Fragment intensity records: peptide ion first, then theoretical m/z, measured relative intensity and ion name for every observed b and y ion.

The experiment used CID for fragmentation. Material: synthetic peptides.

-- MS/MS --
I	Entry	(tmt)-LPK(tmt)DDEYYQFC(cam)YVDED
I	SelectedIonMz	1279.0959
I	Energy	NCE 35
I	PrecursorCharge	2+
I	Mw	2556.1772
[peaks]
1148.056,100 [b14 2+] / 1212.577,54 [b15 2+] / 1041.008,52 [b12 2+] / 1027.619,51 [b5] / 1090.542,48 [b13 2+] /
959.477,46 [b11 2+] / 912.592,34 [b4] / 805.927,24 [b9 2+] / 879.461,23 [b10 2+] / 1610.847,17 [b9] /
1482.788,15 [b8] / 1319.725,12 [b7] / 1757.915,12 [b10] / 1156.661,8 [b6] / 741.898,7 [b8 2+] /
797.565,7 [b3] / 800.277,5 [y6] / 1238.467,5 [y9] / 947.345,3 [y7] / 1075.404,3 [y8] /
1107.972,3 [y15 2+] / 640.246,2 [y5] / 1059.446,2 [y14 2+]

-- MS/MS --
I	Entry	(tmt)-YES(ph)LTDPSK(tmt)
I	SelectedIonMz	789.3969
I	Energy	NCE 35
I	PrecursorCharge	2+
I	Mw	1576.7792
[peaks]
560.361,100 [y3] / 1018.433,46 [b6] / 889.519,8 [y6] / 376.276,7 [y1] / 522.276,6 [b2] /
675.387,5 [y4] / 776.435,4 [y5] / 463.308,2 [y2] / 903.406,2 [b5] / 1056.518,2 [y7] /
393.234,1 [b1] / 1115.486,1 [b7]

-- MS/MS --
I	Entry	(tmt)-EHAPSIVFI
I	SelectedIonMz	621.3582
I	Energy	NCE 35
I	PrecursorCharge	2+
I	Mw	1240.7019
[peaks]
482.277,100 [b7 2+] / 555.811,72 [b8 2+] / 432.742,28 [b6 2+] / 963.546,13 [b7] / 567.309,9 [b3] /
864.478,9 [b6] / 279.170,5 [y2] / 675.408,5 [y6] / 376.200,3 [b5 2+] / 496.272,3 [b2] /
378.239,2 [y3] / 578.355,2 [y5] / 746.445,1 [y7] / 751.394,1 [b5]

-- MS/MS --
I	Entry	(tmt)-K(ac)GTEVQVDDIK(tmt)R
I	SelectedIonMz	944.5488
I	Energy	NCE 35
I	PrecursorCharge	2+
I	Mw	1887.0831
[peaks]
760.488,100 [y4] / 1128.610,90 [b8] / 645.461,83 [y3] / 914.514,69 [b6] / 1243.637,69 [b9] /
687.387,31 [b4] / 857.493,25 [b11 2+] / 1201.710,24 [y8] / 786.456,21 [b5] / 1488.822,20 [y11] /
400.276,16 [b1] / 1713.979,13 [b11] / 875.515,12 [y5] / 974.583,10 [y6] / 1013.583,10 [b7] /
1102.642,9 [y7] / 457.297,7 [b2] / 558.345,7 [b3] / 744.915,6 [y11 2+] / 532.377,5 [y2] /
1330.753,5 [y9] / 1431.800,5 [y10] / 601.359,4 [y8 2+] / 1356.721,4 [b10] / 716.404,3 [y10 2+] /
665.880,2 [y9 2+]

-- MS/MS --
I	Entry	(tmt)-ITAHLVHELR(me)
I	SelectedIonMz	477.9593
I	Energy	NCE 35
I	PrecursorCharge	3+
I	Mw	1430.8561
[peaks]
326.703,100 [b4 2+] / 383.245,73 [b5 2+] / 568.320,69 [y4] / 667.389,47 [y5] / 652.398,34 [b4] /
302.219,31 [y2] / 565.830,31 [b8 2+] / 515.339,30 [b3] / 284.664,27 [y4 2+] / 432.779,24 [b6 2+] /
459.269,17 [y7 2+] / 390.740,14 [y6 2+] / 431.261,14 [y3] / 622.372,13 [b9 2+] / 334.198,12 [y5 2+] /
501.308,10 [b7 2+] / 780.473,10 [y6] / 864.550,9 [b6] / 189.135,8 [y1] / 765.482,8 [b5] /
444.302,4 [b2] / 343.254,3 [b1] / 545.312,2 [y9 2+]